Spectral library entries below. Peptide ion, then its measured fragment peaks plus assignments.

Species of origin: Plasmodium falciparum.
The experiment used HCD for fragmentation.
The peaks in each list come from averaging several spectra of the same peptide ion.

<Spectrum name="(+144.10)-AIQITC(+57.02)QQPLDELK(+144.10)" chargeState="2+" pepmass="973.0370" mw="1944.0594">
<peak_mz>1453.681 1271.582 1087.565 1070.547 986.566 976.539 969.536 968.546 964.522 963.946 960.504 959.513 941.979 941.445 930.610 930.503 919.469 869.503 858.505 857.505 857.422 856.505 848.478 846.518 840.496 834.314 831.454 819.420 814.913 806.384 803.452 798.488 761.449 726.465 722.431 705.335 685.401 671.420 671.316 668.314 655.349 653.411 648.367 628.378 627.394 619.388 600.383 587.351 583.268 576.291 570.373 568.368 558.335 555.399 549.247 542.378 533.341 518.201 515.331 515.294 506.304 492.224 490.219 487.298 474.216 466.337 463.208 457.289 456.330 454.278 448.196 446.181 429.294 425.373 425.340 404.298 404.267 402.246 390.144 387.235 346.256 331.141 329.231 326.170 302.541 301.236 291.215 289.096 246.192 245.076 225.123 216.146 197.128 188.151 183.148 153.065 145.109 136.075 133.043 129.065</peak_mz>
<h>0.03 0.02 0.06 0.02 0.03 0.02 0.05 0.03 0.09 0.02 0.02 0.03 0.02 0.03 0.03 0.02 0.09 0.02 0.57 0.03 0.04 0.03 0.03 0.02 0.02 0.02 0.03 0.03 0.03 0.03 0.02 0.04 0.03 0.04 0.03 0.02 0.06 0.10 0.03 0.03 0.03 0.16 0.18 0.10 0.06 0.14 0.03 0.05 0.02 0.08 0.41 0.02 0.02 0.02 0.05 0.11 0.33 0.02 0.16 0.29 0.18 0.39 0.02 0.04 0.03 0.02 0.06 1.00 0.03 0.06 0.03 0.03 0.15 0.02 0.02 0.30 0.03 0.02 0.02 0.02 0.10 0.02 0.13 0.03 0.02 0.03 0.38 0.02 0.02 0.02 0.02 0.16 0.03 0.06 0.03 0.02 0.17 0.04 0.03 0.04</h>
<assignment>"" "" "b8" "b8-17" "y7" "" "y7-17" "y7-18" "p-17^2" "" "b7 iso1" "b7" "" "" "" "" "" "" "y6" "" "" "" "" "" "y6-18" "" "b6" "" "" "" "a6" "" "y5" "" "" "" "" "b5" "" "" "" "b5-18" "y4" "" "" "" "" "" "" "" "b4" "" "" "" "" "a4" "y3" "internal-TC(+57.02)QQ" "y3-18" "" "" "" "" "" "" "" "" "b3" "" "" "" "" "a3" "" "" "y2" "" "" "internal-TC(+57.02)Q" "" "" "" "b2" "internal-PLD" "" "a2" "y1" "internal-C(+57.02)Q" "" "internal-DE" "" "b1" "" "a1" "" "" "cleaved tag" "" "imm. C(cam)" ""</assignment>
</Spectrum>
Probability correct: 0.99

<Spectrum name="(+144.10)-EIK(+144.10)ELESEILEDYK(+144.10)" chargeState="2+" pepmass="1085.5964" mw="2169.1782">
<peak_mz>1900.784 1897.027 1880.966 1784.937 1783.957 1716.905 1698.883 1601.880 1572.804 1511.750 1493.745 1472.837 1444.753 1382.712 1363.790 1359.754 1348.631 1330.670 1269.628 1268.071 1251.612 1246.674 1228.662 1218.680 1216.667 1215.651 1175.032 1140.585 1118.635 1102.551 1099.620 1076.588 1063.085 1053.552 1030.599 1014.048 1013.546 1002.606 973.529 955.520 949.018 940.011 924.513 901.556 892.479 883.453 873.558 858.955 811.428 788.472 787.477 760.477 757.447 737.418 736.923 698.344 680.377 660.433 644.372 631.437 623.839 614.835 579.270 569.303 543.323 534.262 515.328 454.276 452.272 359.239 358.160 301.198 291.213 274.150 246.155 228.180 145.109 145.104 136.075</peak_mz>
<h>0.01 0.01 0.01 0.01 0.02 0.12 0.01 0.04 0.01 0.06 0.02 0.05 0.02 0.07 0.01 0.11 0.02 0.01 0.07 0.01 0.02 0.12 0.04 0.02 0.02 0.01 0.01 0.14 0.03 0.01 0.04 0.16 0.02 0.05 0.20 0.03 0.01 0.02 0.03 0.01 0.12 0.01 0.08 0.15 0.06 0.01 0.03 0.04 0.15 0.21 0.01 0.04 0.02 0.01 0.01 0.13 0.06 0.04 0.02 0.03 0.06 0.02 0.01 0.17 0.01 0.01 0.02 1.00 0.01 0.02 0.01 0.02 0.23 0.07 0.02 0.02 0.10 0.01 0.01</h>
<assignment>"" "y13" "" "y12 iso1" "y12" "b12" "b12-18" "b11" "" "y11" "y11-18" "b10" "" "y10" "" "b9" "" "" "y9" "" "y9-18" "b8" "b8-18" "a8" "" "" "" "y8" "" "" "b7-18" "p-18^2" "" "y7" "b6" "" "" "a6" "" "" "y13^2" "y13-18^2" "y6" "b5" "y12^2" "" "a5" "b12^2" "y5" "b4" "" "a4" "" "b10^2 iso1" "b10^2" "y4" "b9^2" "" "internal-K(+144.10)ELE" "a3" "b8^2" "b8-18^2" "" "y3" "" "" "internal-IK(+144.10)E" "y2" "" "a2" "internal-LED" "" "y1" "b1" "a1" "" "cleaved tag" "" "imm. Y"</assignment>
</Spectrum>
Probability correct: 0.99